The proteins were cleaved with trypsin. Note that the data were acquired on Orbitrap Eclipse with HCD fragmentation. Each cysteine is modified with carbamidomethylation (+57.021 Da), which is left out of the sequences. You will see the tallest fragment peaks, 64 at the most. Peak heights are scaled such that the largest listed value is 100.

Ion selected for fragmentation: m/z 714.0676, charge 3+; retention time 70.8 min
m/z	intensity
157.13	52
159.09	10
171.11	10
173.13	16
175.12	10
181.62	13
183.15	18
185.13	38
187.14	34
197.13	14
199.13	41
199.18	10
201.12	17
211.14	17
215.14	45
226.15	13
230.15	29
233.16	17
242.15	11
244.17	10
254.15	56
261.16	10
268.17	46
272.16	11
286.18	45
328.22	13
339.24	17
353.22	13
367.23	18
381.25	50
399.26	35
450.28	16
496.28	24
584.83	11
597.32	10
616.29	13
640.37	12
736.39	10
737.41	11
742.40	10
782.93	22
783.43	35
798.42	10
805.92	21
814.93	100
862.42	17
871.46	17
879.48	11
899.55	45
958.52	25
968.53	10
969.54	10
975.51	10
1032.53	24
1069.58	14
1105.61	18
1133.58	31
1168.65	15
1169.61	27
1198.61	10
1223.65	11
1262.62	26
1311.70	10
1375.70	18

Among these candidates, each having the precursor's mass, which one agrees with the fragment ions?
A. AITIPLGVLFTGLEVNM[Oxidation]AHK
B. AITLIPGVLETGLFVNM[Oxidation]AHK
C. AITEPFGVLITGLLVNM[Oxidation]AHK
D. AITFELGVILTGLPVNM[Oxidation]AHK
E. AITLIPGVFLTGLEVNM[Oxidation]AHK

The answer is B. Count the b and y ions that match: 7 for A, 12 for B, 3 for C, 3 for D and 7 for E.

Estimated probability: 0.99
Assigned peaks: [(616.29, "y_5"), (862.42, "y_7"), (975.51, "y_8"), (1032.53, "y_9"), (1133.58, "y_10"), (1262.62, "y_11"), (1375.70, "y_12"), (814.93, "y_15(2+)"), (871.46, "y_16(2+)"), (185.13, "b_2"), (286.18, "b_3"), (399.26, "b_4"), (798.42, "y_7-CH4SO"), (968.53, "y_9-CH4SO"), (1069.58, "y_10-CH4SO"), (1198.61, "y_11-CH4SO"), (1311.70, "y_12-CH4SO"), (782.93, "y_15-CH4SO(2+)"), (805.92, "y_15-H2O(2+)"), (268.17, "b_3-H2O"), (381.25, "b_4-H2O"), (157.13, "a_2"), (254.15, "PGV internal"), (272.16, "TGL internal"), (328.22, "ITL internal"), (367.23, "IPGV internal"), (496.28, "PGVLE internal"), (597.32, "PGVLET internal"), (783.43, "y_15-CH4SO(2+) 13C"), (969.54, "y_9-CH4SO 13C")]